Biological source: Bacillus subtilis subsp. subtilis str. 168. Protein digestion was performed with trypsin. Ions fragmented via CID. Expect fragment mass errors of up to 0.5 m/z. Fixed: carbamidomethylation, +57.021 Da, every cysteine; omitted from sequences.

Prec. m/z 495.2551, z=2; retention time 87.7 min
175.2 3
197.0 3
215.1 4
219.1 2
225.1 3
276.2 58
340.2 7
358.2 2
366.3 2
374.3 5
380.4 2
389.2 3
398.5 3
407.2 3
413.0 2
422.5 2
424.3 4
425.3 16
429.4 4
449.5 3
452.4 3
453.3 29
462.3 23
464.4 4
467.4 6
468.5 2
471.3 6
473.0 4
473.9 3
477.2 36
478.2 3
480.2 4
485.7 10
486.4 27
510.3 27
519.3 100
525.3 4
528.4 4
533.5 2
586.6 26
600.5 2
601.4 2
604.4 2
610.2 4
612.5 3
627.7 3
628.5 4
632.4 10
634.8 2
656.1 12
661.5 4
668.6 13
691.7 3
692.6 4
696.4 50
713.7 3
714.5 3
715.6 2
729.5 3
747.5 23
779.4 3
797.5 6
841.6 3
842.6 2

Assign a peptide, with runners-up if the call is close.
ELDLGWTR (confident, 99%)

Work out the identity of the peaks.
519.3 -> y4; 276.2 -> y2; 696.4 -> b6-H2O; 453.3 -> b4-H2O; 510.3 -> b5-H2O; 486.4 -> p-H2O^2; 462.3 -> y3; 747.5 -> y6; 632.4 -> y5; 340.2 -> b3-H2O; 471.3 -> b4; 797.5 -> b7-H2O; 528.4 -> b5; 215.1 -> a2; 175.2 -> y1; 225.1 -> b2-H2O; 358.2 -> b3

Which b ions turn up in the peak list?
b3, b4 and b5.

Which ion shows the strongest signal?
The peak at m/z 519.3 belongs to y4, i.e. the last 4 residues (GWTR), charge 1+.